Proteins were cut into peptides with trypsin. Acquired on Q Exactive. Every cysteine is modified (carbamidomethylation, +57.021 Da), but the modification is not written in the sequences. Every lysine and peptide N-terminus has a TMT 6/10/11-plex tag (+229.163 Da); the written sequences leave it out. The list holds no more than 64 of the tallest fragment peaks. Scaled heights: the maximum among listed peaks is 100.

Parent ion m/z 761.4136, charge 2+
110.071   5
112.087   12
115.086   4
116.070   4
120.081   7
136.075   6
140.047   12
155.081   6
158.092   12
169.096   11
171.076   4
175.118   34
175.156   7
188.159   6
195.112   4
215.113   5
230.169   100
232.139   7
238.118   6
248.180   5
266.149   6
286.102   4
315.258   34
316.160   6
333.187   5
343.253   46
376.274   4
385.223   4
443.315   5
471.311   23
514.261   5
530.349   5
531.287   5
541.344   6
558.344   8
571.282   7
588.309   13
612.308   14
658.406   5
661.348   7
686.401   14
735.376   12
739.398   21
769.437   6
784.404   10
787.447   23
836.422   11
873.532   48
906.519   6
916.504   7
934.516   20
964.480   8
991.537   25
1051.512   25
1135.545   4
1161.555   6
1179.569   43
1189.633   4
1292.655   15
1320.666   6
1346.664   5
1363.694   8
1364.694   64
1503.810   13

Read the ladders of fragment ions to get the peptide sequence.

Converting the precursor at m/z 761.4136 (2+) to neutral mass gives 1520.813 Da.

y series read C-terminus first; origin at water plus a proton (19.018):
y1 175.118: +156.100 = R
y2 232.139: +57.021 = G
y3 333.187: +101.048 = T
y5 531.287: +198.100 = a gap consistent with P + T
y6 588.309: +57.022 = G
y7 735.376: +147.067 = F
y8 836.422: +101.046 = T
y9 964.480: +128.058 = Q
y10 1051.512: +87.032 = S
y11 1179.569: +128.057 = Q
Mass difference, last y ion to MH+: 342.25 = L/I with the terminal +229.16

For the b series, read from the N-terminus and start from a proton (1.007):
b1 343.253: +342.246 = L/I with the terminal +229.16
b2 471.311: +128.058 = Q
b3 558.344: +87.033 = S
b4 686.401: +128.057 = Q
b5 787.447: +101.046 = T
b6 934.516: +147.069 = F
b7 991.537: +57.021 = G
b9 1189.633: +198.096 = a gap consistent with P + T
Spacing between the final b ion and MH+ minus water: 314.18 = residues left unassigned

What the steps support is LQSQTFG(198.096 Da)TGR; they leave the rest open. Leu and Ile weigh the same, so both are written L.

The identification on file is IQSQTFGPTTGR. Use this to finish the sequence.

PT accounts for the 198.096 gap (calc. 198.100).
Calculated mass 1520.815 Da; observed 1520.813 Da.

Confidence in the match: very high, 99%
Labelled peaks:
175.12: y1
232.14: y2
333.19: y3
531.29: y5
588.31: y6
735.38: y7
836.42: y8
964.48: y9
1051.51: y10
1179.57: y11
343.25: b1
471.31: b2
558.34: b3
686.40: b4
787.45: b5
934.52: b6
991.54: b7
1189.63: b9
158.09: y1-NH3
215.11: y2-NH3
316.16: y3-NH3
514.26: y5-NH3
571.28: y6-NH3
1161.56: y11-H2O
769.44: b5-H2O
916.50: b6-H2O
315.26: a1
443.32: a2
530.35: a3
658.41: a4
906.52: a6
155.08: internal GP
112.09: R-NH3 immonium
120.08: F immonium
230.17: cleaved tag